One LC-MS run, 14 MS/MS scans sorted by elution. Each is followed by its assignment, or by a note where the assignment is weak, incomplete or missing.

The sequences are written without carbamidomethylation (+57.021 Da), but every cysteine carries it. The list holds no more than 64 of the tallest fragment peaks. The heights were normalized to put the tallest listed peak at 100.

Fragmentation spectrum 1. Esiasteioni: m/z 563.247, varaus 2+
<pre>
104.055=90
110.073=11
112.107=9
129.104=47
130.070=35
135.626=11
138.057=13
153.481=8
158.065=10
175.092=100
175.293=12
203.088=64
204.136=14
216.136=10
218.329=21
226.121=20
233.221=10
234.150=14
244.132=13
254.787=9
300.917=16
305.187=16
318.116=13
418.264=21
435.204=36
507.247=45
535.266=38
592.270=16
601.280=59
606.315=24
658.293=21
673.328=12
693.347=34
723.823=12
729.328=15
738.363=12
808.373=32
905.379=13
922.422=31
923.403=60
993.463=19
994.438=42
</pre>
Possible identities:
* MADN[Deamidated]SVSDASK (confident)
Elemental formula: C43H72N12O21S
Calculated mass: 1124.4656 Da
Bond coverage: 8 of 10
Organism: Carnobacterium maltaromaticum
Stretches of unproven order: S7-D8, S10-K11
Marked peaks:
234.15 y2 +SK
305.19 y3 +A
507.25 y5 +SD
606.32 y6 +V
693.35 y7 +S
808.37 y8 +N[Deamidated]
923.40 y9 +D
994.44 y10 +A
203.09 b2 +MA
318.12 b3 +D
129.10 y1-H2O
216.14 y2-H2O
905.38 y9-H2O
175.09 a2
104.06 Imm-M

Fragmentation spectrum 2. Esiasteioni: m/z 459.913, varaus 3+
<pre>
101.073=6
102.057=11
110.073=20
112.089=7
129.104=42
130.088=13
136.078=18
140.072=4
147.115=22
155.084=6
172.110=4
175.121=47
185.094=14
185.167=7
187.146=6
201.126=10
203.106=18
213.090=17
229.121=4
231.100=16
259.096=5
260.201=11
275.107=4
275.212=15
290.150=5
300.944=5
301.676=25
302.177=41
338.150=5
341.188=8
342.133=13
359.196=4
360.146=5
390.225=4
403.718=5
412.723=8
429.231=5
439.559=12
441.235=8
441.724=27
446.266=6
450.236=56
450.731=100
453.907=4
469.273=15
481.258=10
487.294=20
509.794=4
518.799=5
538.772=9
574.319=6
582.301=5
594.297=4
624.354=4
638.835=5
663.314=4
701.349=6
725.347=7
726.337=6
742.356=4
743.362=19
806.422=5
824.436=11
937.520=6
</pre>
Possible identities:
* TEE[Dehydrated]VIAEHPDKK (likely)
Marked peaks:
147.12 y1 +K
275.21 y2 +K
487.29 y4 +PD
624.35 y5 +H
824.44 y7 +AE
412.72 y7++
937.52 y8 +I
518.80 y9++ +V
574.32 y10++ +E[Dehydrated]
638.84 y11++ +E
231.10 b2 +TE
342.13 b3 +E[Dehydrated]
129.10 y1-H2O
130.09 y1-NH3
806.42 y7-H2O
403.72 y7-H2O++
509.79 y9-H2O++
213.09 b2-H2O
203.11 a2
453.91 parent-H2O+++
338.15 int AEH
341.19 int PDK
102.06 Imm-E
110.07 Imm-H

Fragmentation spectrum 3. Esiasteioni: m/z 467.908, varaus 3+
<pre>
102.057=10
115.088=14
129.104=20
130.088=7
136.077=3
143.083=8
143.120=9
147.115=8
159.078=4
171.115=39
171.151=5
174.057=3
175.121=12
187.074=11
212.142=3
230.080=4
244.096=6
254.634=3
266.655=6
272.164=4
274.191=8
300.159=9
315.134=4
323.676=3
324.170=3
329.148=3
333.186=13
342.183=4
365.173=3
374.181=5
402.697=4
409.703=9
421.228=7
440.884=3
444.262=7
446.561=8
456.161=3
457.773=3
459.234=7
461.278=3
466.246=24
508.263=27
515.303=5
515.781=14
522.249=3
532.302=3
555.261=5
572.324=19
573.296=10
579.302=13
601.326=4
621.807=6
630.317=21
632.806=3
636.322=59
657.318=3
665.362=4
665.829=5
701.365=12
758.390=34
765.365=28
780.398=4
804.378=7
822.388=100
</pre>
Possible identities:
* AANDVIGNN[Deamidated]SNRR (likely)
* AANDVIGN[Deamidated]NSNRR (unlikely)
Positional isomers that this scan does not fully resolve.
Organism: Carnobacterium maltaromaticum
Marked peaks (best match):
175.12 y1 +R
532.30 y4 +SNR
266.66 y4++
324.17 y5++ +N[Deamidated]
409.70 y7++ +GN
466.25 y8++ +I
515.78 y9++ +V
573.30 y10++ +D
630.32 y11++ +N
665.83 y12++ +A
143.08 b2 +AA
621.81 y11-NH3++
657.32 y12-NH3++
115.09 a2

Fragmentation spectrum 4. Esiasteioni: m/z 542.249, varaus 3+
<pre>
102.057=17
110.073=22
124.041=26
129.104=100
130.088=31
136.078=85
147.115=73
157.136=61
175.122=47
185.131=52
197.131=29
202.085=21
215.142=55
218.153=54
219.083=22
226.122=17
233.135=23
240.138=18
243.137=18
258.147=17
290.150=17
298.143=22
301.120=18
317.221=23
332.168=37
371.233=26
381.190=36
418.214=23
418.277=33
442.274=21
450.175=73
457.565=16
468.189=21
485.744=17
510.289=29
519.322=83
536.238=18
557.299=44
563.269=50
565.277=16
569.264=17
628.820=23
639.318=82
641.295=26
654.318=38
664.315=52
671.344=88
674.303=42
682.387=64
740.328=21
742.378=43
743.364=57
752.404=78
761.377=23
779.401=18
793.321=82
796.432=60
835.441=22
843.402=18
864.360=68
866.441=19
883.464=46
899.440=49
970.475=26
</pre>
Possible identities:
* EDVGSHAD[Dehydrated]APTLCDR (likely)
Marked peaks:
175.12 y1 +R
290.15 y2 +D
563.27 y4 +LC
664.32 y5 +T
761.38 y6 +P
381.19 y6++
569.26 y10++
641.30 y12++ +GS
793.32 b8
864.36 b9 +A
743.36 y6-H2O
102.06 a1
536.24 parent-H2O+++
110.07 Imm-H

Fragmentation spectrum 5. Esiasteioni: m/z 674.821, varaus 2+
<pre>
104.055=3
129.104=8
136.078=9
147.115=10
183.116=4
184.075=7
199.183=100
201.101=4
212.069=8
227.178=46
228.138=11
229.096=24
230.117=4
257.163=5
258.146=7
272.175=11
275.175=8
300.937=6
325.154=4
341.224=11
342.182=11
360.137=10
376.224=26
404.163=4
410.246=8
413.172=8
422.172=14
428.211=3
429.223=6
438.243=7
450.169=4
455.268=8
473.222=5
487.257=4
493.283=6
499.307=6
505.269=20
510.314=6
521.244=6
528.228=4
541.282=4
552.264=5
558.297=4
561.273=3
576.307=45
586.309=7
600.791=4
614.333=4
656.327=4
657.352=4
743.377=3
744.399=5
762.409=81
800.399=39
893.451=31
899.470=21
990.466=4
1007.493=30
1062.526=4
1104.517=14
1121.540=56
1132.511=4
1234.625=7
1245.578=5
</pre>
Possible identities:
* GN[Deamidated]GGYVGEDNIPR (likely)
Marked peaks:
272.18 y2 +PR
499.31 y4 +NI
614.33 y5 +D
743.38 y6 +E
800.40 y7 +G
899.47 y8 +V
1062.53 y9 +Y
450.17 b5
212.07 b3-H2O
422.17 a5
136.08 Imm-Y

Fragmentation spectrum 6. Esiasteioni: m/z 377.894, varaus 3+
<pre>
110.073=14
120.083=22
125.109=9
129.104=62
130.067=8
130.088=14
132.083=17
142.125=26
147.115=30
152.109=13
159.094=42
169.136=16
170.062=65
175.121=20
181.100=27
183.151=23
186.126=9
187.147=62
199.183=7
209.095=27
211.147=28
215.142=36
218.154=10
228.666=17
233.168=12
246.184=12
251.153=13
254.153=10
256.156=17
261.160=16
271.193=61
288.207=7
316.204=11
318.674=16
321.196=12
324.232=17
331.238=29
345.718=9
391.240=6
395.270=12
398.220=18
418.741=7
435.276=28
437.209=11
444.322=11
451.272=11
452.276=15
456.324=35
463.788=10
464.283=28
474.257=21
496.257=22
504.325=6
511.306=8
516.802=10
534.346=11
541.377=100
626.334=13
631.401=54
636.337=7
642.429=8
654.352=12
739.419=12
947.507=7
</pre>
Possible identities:
* VLT[Dehydrated]PLDIHNK (possible)
Marked peaks:
147.12 y1 +K
261.16 y2 +N
398.22 y3 +H
511.31 y4 +I
256.16 y4++
626.33 y5 +D
739.42 y6 +L
418.74 y7++ +P
516.80 y9++ +LT[Dehydrated]
129.10 y1-H2O
130.09 y1-NH3
110.07 Imm-H

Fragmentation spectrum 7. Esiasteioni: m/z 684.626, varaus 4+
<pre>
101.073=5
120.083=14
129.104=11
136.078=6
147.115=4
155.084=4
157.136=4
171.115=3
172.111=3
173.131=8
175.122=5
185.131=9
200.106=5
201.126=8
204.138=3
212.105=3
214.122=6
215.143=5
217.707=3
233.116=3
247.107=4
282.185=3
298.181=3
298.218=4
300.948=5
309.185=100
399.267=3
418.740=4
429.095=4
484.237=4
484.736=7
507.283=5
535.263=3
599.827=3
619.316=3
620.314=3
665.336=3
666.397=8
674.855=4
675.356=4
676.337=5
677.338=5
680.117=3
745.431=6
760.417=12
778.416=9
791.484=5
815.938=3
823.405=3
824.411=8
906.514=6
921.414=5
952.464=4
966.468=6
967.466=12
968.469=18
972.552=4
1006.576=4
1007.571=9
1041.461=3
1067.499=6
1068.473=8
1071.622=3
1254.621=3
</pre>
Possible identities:
* QATVAKPAYSAQPNTTVTN[Deamidated]FDILKR (likely)
Marked peaks:
175.12 y1 +R
791.48 y6
906.51 y7 +N[Deamidated]
1007.57 y8 +T
760.42 y13++
507.28 y13+++
200.11 b2 +QA
815.94 y14-NH3++
599.83 b12-H2O++
101.07 a1
172.11 a2
680.12 parent-H2O++++
120.08 Imm-F
136.08 Imm-Y

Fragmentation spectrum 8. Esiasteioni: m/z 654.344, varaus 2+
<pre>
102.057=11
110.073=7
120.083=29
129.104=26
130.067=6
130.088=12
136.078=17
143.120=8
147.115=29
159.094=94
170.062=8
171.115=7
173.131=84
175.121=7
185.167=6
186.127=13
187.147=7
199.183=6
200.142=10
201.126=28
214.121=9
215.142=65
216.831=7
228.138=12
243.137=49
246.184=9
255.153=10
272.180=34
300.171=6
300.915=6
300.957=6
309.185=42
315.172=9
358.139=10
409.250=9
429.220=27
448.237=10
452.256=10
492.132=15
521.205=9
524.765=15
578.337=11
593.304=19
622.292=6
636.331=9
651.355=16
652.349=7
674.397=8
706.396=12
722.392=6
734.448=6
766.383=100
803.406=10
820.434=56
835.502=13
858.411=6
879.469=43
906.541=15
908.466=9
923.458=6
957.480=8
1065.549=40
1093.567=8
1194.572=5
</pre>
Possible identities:
* LEWIN[Deamidated]NQYVK (probable)
* LEWINN[Deamidated]QYVK (unlikely)
Positional isomers that this scan does not fully resolve.
Elemental formula: C61H90N14O18
Calculated mass: 1306.6558 Da
Bond coverage: 7 of 9
Stretches of unproven order: L1-E2, N6-Q7
Marked peaks (best match):
147.12 y1 +K
246.18 y2 +V
409.25 y3 +Y
651.36 y5 +NQ
766.38 y6 +N[Deamidated]
879.47 y7 +I
1065.55 y8 +W
243.14 b2 +LE
429.22 b3 +W
129.10 y1-H2O
130.09 y1-NH3
524.77 y8-NH3++
215.14 a2
358.14 int N[Deamidated]NQ
521.21 int N[Deamidated]NQY
102.06 Imm-E
136.08 Imm-Y
159.09 Imm-W

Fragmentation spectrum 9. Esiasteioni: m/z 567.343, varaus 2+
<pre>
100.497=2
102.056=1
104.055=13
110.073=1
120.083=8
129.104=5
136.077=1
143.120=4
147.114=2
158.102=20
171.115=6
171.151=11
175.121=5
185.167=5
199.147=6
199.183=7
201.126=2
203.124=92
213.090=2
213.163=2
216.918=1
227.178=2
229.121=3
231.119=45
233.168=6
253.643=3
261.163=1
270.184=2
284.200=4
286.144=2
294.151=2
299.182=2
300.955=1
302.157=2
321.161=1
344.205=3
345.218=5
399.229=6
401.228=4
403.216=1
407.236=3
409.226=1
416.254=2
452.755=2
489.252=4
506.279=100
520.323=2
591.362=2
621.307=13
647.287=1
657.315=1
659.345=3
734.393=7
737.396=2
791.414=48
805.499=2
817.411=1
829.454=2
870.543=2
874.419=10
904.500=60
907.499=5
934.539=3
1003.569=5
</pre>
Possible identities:
* VVETLAILM[Oxidation]K isolated at M+1 (likely)
Marked peaks:
147.11 y1 +K
294.15 y2 +M[Oxidation]
407.24 y3 +L
520.32 y4 +I
591.36 y5 +A
805.50 y7 +TL
934.54 y8 +E
199.15 b2 +VV
129.10 y1-H2O
870.54 y8-CH4SO
171.15 a2
102.06 Imm-E
104.06 Imm-M

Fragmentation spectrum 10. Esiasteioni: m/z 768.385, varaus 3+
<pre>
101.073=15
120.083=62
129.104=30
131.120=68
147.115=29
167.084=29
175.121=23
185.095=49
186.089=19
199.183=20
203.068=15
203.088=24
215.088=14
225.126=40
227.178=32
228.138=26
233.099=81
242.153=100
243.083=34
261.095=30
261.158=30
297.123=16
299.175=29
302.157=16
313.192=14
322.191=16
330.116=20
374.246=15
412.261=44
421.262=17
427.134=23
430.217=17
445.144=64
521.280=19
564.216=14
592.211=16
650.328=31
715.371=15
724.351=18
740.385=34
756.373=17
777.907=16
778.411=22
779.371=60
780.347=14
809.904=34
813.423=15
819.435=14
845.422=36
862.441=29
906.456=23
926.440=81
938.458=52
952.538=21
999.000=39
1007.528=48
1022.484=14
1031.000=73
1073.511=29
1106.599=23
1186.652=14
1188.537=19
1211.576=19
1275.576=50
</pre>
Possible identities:
* LQGQGEAGM[Oxidation]NGGPHGDLFVVFR isolated at M+1 (probable)
Elemental formula: C100H152N30O31S
Calculated mass: 2301.0960 Da
Bond coverage: 10 of 21
Organism: Carnobacterium maltaromaticum
Stretches of unproven order: L1-Q2, G5-E6, G8-G12, P13-H14, G15-V19
Marked peaks:
175.12 y1 +R
322.19 y2 +F
421.26 y3 +V
952.54 y8
1186.65 y10 +PH
809.90 y15++
845.42 y16++ +A
938.46 y18++ +GE
1031.00 y20++ +GQ
242.15 b2 +LQ
299.18 b3 +G
777.91 y15-CH4SO++
813.42 y16-CH4SO++
906.46 y18-CH4SO++
999.00 y20-CH4SO++
1022.48 y20-NH3++
225.13 b2-NH3
101.07 Imm-Q
120.08 Imm-F
778.41 y15-CH4SO++ iso1

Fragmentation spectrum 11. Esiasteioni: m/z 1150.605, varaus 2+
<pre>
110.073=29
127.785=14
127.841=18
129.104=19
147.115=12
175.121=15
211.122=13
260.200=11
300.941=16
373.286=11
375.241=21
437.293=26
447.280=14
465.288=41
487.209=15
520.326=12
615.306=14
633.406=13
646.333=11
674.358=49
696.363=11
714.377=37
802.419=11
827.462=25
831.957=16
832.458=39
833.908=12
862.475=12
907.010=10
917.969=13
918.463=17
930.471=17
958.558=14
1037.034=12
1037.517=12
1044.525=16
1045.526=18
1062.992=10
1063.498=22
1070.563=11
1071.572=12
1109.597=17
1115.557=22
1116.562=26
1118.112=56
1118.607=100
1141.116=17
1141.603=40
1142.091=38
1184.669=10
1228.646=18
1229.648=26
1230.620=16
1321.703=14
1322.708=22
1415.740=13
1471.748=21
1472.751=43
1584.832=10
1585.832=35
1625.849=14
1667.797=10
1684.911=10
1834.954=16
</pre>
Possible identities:
* VEEEKVLGWLANGAQPSDTVR isolated at M+2 (probable)
* VEEEKVLGWLAN[Deamidated]GAQPSDTVR isolated at M+1 (unlikely)
A deamidated peptide is hard to tell from a heavier isotope of the unmodified one.
Elemental formula: C100H160N28O34
Calculated mass: 2297.1652 Da
Bond coverage: 12 of 20
Organism: Carnobacterium maltaromaticum
Stretches of unproven order: V1-E4, G8-W9, G13-A14, P16-D18, T19-V20
Marked peaks (best match):
175.12 y1 +R
375.24 y3 +TV
674.36 y6 +PSD
802.42 y7 +Q
930.47 y9 +GA
1044.53 y10 +N
1115.56 y11 +A
1228.65 y12 +L
1471.75 y14 +GW
1584.83 y15 +L
487.21 b4
615.31 b5 +K
714.38 b6 +V
827.46 b7 +L
1070.56 b9 +GW
696.36 b6-H2O
1045.53 y10 iso1
1071.57 b9 iso1
1116.56 y11 iso1
1229.65 y12 iso1
1472.75 y14 iso1
1585.83 y15 iso1

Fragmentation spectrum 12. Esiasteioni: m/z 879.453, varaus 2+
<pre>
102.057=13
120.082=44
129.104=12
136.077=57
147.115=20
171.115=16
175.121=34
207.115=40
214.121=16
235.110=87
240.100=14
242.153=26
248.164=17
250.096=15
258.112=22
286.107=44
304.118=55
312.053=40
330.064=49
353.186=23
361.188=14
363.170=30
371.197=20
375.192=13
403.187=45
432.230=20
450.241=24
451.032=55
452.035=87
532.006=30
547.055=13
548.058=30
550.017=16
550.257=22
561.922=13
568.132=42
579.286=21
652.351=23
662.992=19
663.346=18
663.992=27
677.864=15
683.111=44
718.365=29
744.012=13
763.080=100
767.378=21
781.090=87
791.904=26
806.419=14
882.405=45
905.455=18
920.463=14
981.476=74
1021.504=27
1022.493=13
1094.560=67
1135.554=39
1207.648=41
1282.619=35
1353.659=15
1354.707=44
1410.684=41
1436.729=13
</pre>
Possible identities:
* SSEVFLLVDDSKFDR isolated at M+1 (confident)
Elemental formula: C78H121N19O27
Calculated mass: 1755.8679 Da
Bond coverage: 9 of 14
Organism: Carnobacterium maltaromaticum
Stretches of unproven order: S1-E3, S11-D14
Marked peaks:
175.12 y1 +R
652.35 y5
767.38 y6 +D
882.41 y7 +D
981.48 y8 +V
1094.56 y9 +L
1207.65 y10 +L
1354.71 y11 +F
677.86 y11++
304.12 b3 +SSE
403.19 b4 +V
550.26 b5 +F
663.35 b6 +L
286.11 b3-H2O
375.19 a4
102.06 Imm-E
120.08 Imm-F

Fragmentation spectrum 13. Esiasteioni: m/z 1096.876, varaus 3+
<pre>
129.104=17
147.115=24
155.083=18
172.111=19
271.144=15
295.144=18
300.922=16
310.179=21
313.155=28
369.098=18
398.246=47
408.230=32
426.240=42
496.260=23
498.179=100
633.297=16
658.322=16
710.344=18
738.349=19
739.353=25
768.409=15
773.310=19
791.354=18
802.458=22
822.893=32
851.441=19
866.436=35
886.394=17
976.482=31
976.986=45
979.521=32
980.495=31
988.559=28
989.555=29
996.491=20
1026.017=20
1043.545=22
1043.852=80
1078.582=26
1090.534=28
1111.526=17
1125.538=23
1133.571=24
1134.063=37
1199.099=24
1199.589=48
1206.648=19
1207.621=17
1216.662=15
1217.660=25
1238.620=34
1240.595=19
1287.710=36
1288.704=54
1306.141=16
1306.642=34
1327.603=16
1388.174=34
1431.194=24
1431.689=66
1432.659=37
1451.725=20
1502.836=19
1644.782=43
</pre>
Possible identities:
* TGPGLSYDVMSQVGAGDTVNVLEEKNEWYK isolated at M+2 (likely)
* TGPGLSYDVMSQ[Deamidated]VGAGDTVNVLEEKNEWYK isolated at M+1 (unlikely)
A deamidated peptide is hard to tell from a heavier isotope of the unmodified one.
Organism: Carnobacterium maltaromaticum
Marked peaks (best match):
147.12 y1 +K
310.18 y2 +Y
496.26 y3 +W
739.35 y5 +NE
996.49 y7 +EK
1125.54 y8 +E
1238.62 y9 +L
1451.73 y11 +NV
976.48 y17++
1026.02 y18++ +V
1133.57 y20++ +SQ
1199.10 y21++ +M
1306.14 y23++ +DV
1431.19 y25++ +SY
313.16 b4
426.24 b5 +L
791.35 b8 +SYD
129.10 y1-H2O
295.14 b4-H2O
408.23 b5-H2O
658.32 b7-H2O
398.25 a5
1090.53 parent-NH3+++
633.30 int PGLSYD
976.99 y17++ iso1
1134.06 y20++ iso1
1306.64 y23++ iso1
1431.69 y25++ iso1

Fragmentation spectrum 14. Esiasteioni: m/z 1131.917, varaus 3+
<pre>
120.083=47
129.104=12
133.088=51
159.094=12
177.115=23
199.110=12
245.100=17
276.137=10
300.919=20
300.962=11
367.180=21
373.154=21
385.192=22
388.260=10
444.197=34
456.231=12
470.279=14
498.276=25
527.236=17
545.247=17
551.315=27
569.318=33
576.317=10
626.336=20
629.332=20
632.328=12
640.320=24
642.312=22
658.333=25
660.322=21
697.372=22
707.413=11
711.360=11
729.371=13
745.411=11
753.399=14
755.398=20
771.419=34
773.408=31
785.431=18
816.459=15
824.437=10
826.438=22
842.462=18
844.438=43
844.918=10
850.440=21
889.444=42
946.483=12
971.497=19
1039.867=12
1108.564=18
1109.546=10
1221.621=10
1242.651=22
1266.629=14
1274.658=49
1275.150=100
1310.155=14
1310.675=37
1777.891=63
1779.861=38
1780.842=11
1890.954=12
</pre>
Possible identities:
* GAFPTWLAPM[Oxidation]QATIIPVNMDLHADYAYQLK isolated at M+2 (probable)
Elemental formula: C157H235N37O43S2
Calculated mass: 3390.6781 Da
Bond coverage: 12 of 29
Organism: Carnobacterium maltaromaticum
Stretches of unproven order: G1-F3, P4-W6, P9-I14, P16-D20, A23-D24, Y25-A26, Q28-K30
Marked peaks:
388.26 y3 +QLK
551.32 y4 +Y
785.43 y6 +YA
971.50 y8 +AD
1108.56 y9 +H
1221.62 y10 +L
1777.89 y15
889.44 y15++
1890.95 y16 +I
1274.66 y22++
1310.16 y23++ +A
276.14 b3 +GAF
660.32 b6 +PTW
773.41 b7 +L
844.44 b8 +A
129.10 y1-H2O
1242.65 y22-CH4SO++
456.23 b5-H2O
642.31 b6-H2O
755.40 b7-H2O
826.44 b8-H2O
632.33 a6
745.41 a7
367.18 int PTW-H2O
385.19 int PTW
444.20 int APM[Oxidation]Q
498.28 int PTWL
545.25 int PM[Oxidation]QAT
569.32 int PTWLA
658.33 int PM[Oxidation]QATI
120.08 Imm-F
159.09 Imm-W
1275.15 y22++ iso1

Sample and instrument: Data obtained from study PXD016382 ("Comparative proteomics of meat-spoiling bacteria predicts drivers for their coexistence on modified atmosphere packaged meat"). Peptides were produced with trypsin as the protease. Instrument and fragmentation method: Q Exactive HF-X, HCD.